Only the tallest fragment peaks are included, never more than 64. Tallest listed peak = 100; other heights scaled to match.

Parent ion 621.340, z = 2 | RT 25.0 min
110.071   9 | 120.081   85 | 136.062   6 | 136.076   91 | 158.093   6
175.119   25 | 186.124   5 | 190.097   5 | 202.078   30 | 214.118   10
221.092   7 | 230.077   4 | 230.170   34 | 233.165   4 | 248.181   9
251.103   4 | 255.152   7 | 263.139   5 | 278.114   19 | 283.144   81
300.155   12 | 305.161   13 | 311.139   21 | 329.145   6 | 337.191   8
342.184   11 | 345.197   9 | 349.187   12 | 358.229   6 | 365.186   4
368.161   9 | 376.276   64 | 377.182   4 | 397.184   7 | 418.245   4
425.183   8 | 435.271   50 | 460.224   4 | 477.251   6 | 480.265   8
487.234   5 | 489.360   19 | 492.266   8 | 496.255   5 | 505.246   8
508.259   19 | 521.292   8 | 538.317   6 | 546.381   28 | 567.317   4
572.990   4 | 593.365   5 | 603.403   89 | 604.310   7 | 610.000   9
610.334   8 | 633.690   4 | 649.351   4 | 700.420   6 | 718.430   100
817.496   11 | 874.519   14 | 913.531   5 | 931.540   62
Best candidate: FYGGVDGGLK(+229.16)
Assignment confidence: near certain, 99%
Close rivals: -
Modifications: a TMT 6/10/11-plex tag on K10; Elemental formula: C55[13C]4H89N12[15N]O16; Theoretical neutral mass: 1240.6655 Da; Explained intensity: 68%; Cleavages seen: 8 of 9; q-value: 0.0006; Residues the ladder does not order: F1-Y2
Ions assigned:
110.071   9 "?" | 120.081   85 "Imm-F" | 136.062   6 "?" | 136.076   91 "Imm-Y" | 158.093   6 "?"
175.119   25 "?" | 186.124   5 "?" | 190.097   5 "?" | 202.078   30 "?" | 214.118   10 "GGV internal"
221.092   7 "YG internal" | 230.077   4 "DGG internal" | 230.170   34 "whole tag" | 233.165   4 "?" | 248.181   9 "?"
251.103   4 "?" | 255.152   7 "?" | 263.139   5 "?" | 278.114   19 "YGG internal" | 283.144   81 "a2"
300.155   12 "?" | 305.161   13 "?" | 311.139   21 "b2" | 329.145   6 "GGVD internal" | 337.191   8 "?"
342.184   11 "?" | 345.197   9 "?" | 349.187   12 "?" | 358.229   6 "?" | 365.186   4 "?"
368.161   9 "b3" | 376.276   64 "y1" | 377.182   4 "YGGV internal" | 397.184   7 "a4" | 418.245   4 "?"
425.183   8 "b4" | 435.271   50 "?" | 460.224   4 "?" | 477.251   6 "?" | 480.265   8 "?"
487.234   5 "?" | 489.360   19 "y2" | 492.266   8 "?" | 496.255   5 "?" | 505.246   8 "?"
508.259   19 "?" | 521.292   8 "?" | 538.317   6 "?" | 546.381   28 "y3" | 567.317   4 "?"
572.990   4 "?" | 593.365   5 "?" | 603.403   89 "y4" | 604.310   7 "?" | 610.000   9 "?"
610.334   8 "?" | 633.690   4 "?" | 649.351   4 "?" | 700.420   6 "y5-18" | 718.430   100 "y5"
817.496   11 "y6" | 874.519   14 "y7" | 913.531   5 "y8-18" | 931.540   62 "y8"

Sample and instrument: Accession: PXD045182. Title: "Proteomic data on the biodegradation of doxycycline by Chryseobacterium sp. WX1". The material is from Chryseobacterium sp. P567. The sample: strain: WX1; material: cells; time: 24 h; medium: doxycycline degradation medium. The proteins were cleaved with trypsin. Instrument: Orbitrap Exploris 480 (fragmentation by HCD).